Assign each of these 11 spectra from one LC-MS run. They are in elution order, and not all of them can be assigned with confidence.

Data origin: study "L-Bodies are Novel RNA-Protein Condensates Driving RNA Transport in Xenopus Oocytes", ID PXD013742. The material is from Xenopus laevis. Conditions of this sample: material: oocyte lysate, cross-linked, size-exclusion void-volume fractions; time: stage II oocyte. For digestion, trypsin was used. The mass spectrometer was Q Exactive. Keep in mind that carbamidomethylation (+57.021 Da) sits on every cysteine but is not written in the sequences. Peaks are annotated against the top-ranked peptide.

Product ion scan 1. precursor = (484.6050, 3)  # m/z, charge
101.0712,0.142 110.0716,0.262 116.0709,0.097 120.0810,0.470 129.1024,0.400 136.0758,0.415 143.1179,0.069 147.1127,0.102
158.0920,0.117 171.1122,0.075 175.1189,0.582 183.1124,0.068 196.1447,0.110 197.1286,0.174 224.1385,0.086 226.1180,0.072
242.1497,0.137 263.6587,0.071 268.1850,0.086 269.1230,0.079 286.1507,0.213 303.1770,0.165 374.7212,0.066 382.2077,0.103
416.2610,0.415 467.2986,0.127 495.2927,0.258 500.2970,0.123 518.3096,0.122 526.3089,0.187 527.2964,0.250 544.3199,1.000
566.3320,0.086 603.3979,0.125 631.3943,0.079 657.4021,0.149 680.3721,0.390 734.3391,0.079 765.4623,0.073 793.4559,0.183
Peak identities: none
Plausible peptides: unassigned

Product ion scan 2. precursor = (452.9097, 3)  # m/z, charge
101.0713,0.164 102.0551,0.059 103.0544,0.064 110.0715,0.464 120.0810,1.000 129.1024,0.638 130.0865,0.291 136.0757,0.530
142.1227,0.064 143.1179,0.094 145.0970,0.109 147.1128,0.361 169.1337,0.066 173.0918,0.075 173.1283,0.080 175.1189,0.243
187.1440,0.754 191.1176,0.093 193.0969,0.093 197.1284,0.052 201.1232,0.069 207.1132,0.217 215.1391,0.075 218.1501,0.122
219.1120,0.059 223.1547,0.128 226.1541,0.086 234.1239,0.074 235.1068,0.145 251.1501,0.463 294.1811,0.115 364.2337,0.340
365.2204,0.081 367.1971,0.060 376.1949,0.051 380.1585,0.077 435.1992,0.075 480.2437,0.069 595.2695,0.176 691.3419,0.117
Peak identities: y1 147.1128, y2 218.1501, y3 365.2204, y4 480.2437, y5 595.2695, b2 251.1501, b3 364.2337, y1-H2O 129.1024, y1-NH3 130.0865, y2-NH3 201.1232, a2 223.1547, int TL-CO 187.1440, int FA-CO 191.1176, int TL-H2O 197.1284, int TL 215.1391, int FA 219.1120, imm. H 110.0715, imm. F 120.0810
Plausible peptides:
1) LHIPSTLDDFAK: 0.99
Backbone bonds with an ion: 7 of 11

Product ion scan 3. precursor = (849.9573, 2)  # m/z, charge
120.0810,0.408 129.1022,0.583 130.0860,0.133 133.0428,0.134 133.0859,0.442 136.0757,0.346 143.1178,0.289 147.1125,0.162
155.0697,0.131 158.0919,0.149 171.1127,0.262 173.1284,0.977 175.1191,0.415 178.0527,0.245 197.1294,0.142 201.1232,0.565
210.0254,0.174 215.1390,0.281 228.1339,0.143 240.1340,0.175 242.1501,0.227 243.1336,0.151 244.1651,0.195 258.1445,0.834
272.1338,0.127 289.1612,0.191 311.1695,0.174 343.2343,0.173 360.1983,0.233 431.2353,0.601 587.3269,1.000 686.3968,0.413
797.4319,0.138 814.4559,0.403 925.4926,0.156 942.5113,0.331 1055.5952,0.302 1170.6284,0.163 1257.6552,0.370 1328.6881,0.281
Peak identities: y1 175.1191, y2 289.1612, y3 360.1983, y4 431.2353, y6 587.3269, y7 686.3968, y8 814.4559, y9 942.5113, y10 1055.5952, y11 1170.6284, y12 1257.6552, y13 1328.6881, b2 201.1232, b3 258.1445, y1-NH3 158.0919, y2-NH3 272.1338, y8-NH3 797.4319, y9-NH3 925.4926, b3-H2O 240.1340, a2 173.1284, int IG-CO 143.1178, int IG 171.1127, int QV 228.1339, int LQ 242.1501
Plausible peptides:
1) SIGLASDLQQVGVAANR: 0.99
Backbone bonds with an ion: 14 of 16

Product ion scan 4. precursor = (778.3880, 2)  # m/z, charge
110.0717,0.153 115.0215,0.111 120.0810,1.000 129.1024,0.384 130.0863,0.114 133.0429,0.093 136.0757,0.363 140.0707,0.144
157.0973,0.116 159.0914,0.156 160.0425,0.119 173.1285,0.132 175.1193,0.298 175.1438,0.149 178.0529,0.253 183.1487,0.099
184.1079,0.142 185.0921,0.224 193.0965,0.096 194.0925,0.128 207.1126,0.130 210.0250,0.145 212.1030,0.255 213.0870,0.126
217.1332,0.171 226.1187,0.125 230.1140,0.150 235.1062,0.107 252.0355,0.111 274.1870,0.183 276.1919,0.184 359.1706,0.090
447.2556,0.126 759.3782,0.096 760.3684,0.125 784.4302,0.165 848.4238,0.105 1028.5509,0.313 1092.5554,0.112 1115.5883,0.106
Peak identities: y1 175.1193, y2 274.1870, y7 848.4238, y9 1092.5554, b2 230.1140, y7-CH4SO 784.4302, y9-CH4SO 1028.5509, y10-CH4SO 1115.5883, b2-H2O 212.1030, b2-NH3 213.0870, b3-H2O 359.1706, imm. F 120.0810
Plausible peptides:
1) QTFSPFGQIM(+15.99)EVR: 0.90
Backbone bonds with an ion: 5 of 12

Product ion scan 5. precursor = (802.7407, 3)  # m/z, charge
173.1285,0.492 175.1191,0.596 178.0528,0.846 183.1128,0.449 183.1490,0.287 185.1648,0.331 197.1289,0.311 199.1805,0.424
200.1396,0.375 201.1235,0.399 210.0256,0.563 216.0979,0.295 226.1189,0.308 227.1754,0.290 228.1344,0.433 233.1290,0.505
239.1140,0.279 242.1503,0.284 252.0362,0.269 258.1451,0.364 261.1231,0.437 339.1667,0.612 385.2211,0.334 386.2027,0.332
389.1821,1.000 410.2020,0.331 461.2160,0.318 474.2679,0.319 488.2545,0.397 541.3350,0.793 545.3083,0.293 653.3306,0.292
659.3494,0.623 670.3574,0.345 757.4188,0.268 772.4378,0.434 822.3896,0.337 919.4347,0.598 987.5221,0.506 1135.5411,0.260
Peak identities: y4 474.2679, y5 545.3083, y6 659.3494, y7 772.4378, y9 987.5221, b2 228.1344, b7 670.3574, y2-NH3 258.1451, y3-H2O 385.2211, y3-NH3 386.2027, b3-NH3 339.1667, b4-NH3 410.2020, b7-NH3 653.3306, a2 200.1396, int ASG 216.0979
Plausible peptides:
1) QVQASGVLFTECVSQLNAAQQK: 0.90
Backbone bonds with an ion: 7 of 21

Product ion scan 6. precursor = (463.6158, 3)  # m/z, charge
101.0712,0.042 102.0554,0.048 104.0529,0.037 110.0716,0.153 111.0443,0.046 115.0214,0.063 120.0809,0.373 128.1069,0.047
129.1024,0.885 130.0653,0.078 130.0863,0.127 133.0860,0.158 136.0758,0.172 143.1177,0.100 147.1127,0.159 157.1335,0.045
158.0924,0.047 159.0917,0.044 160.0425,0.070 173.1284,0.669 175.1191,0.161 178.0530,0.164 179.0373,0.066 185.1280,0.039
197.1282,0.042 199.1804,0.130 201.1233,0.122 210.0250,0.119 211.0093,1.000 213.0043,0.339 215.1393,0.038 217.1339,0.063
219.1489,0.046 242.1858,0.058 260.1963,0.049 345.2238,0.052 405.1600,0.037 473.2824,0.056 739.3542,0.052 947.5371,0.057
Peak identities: y1 147.1127, y2 260.1963, y8 947.5371, b2 201.1233, y1-H2O 129.1024, y1-NH3 130.0863, y2-H2O 242.1858, a2 173.1284, int PFC 405.1600, imm. F 120.0809
Plausible peptides:
1) SLLKPFCVALLK: 0.90
Backbone bonds with an ion: 4 of 11

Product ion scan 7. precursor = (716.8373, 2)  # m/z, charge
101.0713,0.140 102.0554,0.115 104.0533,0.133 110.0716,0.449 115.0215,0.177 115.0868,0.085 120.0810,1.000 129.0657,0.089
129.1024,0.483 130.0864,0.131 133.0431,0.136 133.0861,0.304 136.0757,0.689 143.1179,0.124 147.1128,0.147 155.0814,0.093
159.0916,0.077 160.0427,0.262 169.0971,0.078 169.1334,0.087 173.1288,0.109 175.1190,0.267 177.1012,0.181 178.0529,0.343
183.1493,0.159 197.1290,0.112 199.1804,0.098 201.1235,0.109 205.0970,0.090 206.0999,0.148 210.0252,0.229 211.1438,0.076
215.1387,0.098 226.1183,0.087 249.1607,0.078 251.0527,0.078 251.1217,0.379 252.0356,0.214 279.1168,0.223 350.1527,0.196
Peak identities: y1 147.1128, b2 279.1168, b3 350.1527, y1-H2O 129.1024, y1-NH3 130.0864, y2-NH3 201.1235, a2 251.1217, imm. E 102.0554, imm. M 104.0533, imm. F 120.0810
Plausible peptides:
1) MFAVNDGFEGFAK: 0.90
Backbone bonds with an ion: 3 of 12

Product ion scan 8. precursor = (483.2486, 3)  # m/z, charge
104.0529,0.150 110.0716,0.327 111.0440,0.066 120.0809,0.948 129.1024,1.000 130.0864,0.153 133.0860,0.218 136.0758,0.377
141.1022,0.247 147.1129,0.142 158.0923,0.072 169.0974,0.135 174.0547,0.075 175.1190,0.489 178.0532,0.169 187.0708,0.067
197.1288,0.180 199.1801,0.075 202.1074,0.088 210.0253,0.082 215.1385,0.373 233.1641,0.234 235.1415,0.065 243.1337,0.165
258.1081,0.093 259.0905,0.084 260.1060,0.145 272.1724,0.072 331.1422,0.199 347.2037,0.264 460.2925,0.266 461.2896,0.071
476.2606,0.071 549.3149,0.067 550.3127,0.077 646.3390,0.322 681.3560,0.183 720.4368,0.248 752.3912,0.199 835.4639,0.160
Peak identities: y1 147.1129, y6 646.3390, b2 260.1060, b3 331.1422, y1-H2O 129.1024, y1-NH3 130.0864, imm. M 104.0529
Plausible peptides:
1) MQAMNILAGELEK: 0.90
Backbone bonds with an ion: 4 of 12

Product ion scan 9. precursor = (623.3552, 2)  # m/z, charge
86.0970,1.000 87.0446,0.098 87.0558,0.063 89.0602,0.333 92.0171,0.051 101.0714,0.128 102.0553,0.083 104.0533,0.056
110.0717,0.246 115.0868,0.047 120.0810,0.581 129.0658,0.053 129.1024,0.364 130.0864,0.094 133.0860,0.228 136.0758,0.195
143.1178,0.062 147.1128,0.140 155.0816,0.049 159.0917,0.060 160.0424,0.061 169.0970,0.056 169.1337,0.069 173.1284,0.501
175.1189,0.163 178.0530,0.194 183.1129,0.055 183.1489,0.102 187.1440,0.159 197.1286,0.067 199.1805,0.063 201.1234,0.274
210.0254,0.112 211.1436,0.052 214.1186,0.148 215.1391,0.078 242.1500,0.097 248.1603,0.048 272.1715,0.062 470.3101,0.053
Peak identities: y1 147.1128, y2 248.1603, b2 201.1234, y1-H2O 129.1024, y1-NH3 130.0864, b2-H2O 183.1129, a2 173.1284, imm. L/I 86.0970, imm. Q 101.0714, imm. E 102.0553
Plausible peptides:
1) SLLQQLESVTK: 0.90
Backbone bonds with an ion: 3 of 10

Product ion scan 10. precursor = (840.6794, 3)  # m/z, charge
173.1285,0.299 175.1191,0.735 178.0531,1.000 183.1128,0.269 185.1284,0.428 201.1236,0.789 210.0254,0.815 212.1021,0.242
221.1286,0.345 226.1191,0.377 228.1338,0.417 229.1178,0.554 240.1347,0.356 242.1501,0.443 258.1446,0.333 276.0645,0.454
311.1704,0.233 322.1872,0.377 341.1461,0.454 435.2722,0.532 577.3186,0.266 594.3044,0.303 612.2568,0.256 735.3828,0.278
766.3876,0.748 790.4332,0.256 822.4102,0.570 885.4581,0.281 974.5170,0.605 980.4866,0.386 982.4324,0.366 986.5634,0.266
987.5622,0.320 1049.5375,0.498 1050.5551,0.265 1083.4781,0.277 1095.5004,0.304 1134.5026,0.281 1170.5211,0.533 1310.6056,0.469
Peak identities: y1 175.1191, y2 322.1872, y3 435.2722, y5 2+ 311.1704, y6 735.3828, y7 822.4102, y8 982.4324, y9 1083.4781, y10 1170.5211, b2 276.0645
Plausible peptides:
1) DCWGCSSDTPALSTCSNADIFR: 0.90
Backbone bonds with an ion: 10 of 21; Species: Xenopus laevis

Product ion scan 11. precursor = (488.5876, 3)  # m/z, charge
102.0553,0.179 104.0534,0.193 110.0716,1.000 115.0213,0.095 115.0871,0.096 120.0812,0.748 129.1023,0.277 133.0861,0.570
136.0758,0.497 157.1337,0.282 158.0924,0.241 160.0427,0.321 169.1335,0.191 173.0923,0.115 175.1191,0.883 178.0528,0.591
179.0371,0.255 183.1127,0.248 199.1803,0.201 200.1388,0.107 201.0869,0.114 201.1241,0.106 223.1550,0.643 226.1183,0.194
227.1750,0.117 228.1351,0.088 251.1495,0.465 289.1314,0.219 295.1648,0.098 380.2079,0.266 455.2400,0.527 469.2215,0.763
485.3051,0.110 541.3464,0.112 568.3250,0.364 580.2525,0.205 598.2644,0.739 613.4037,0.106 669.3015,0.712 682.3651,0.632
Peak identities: y1 175.1191, y3 469.2215, y4 598.2644, y5 669.3015, b2 251.1495, b4 455.2400, b5 568.3250, b6 682.3651, y1-NH3 158.0924, y2-NH3 289.1314, y4-H2O 580.2525, b3-H2O 380.2079, a2 223.1550, int AE-CO 173.0923, int LN-CO 200.1388, int AE 201.0869, int LN 228.1351, imm. E 102.0553, imm. M 104.0534, imm. H 110.0716, imm. F 120.0812, imm. Y 136.0758
Plausible peptides:
1) HIFGLNIAEYMR: 0.99
Backbone bonds with an ion: 8 of 11; Species: Xenopus laevis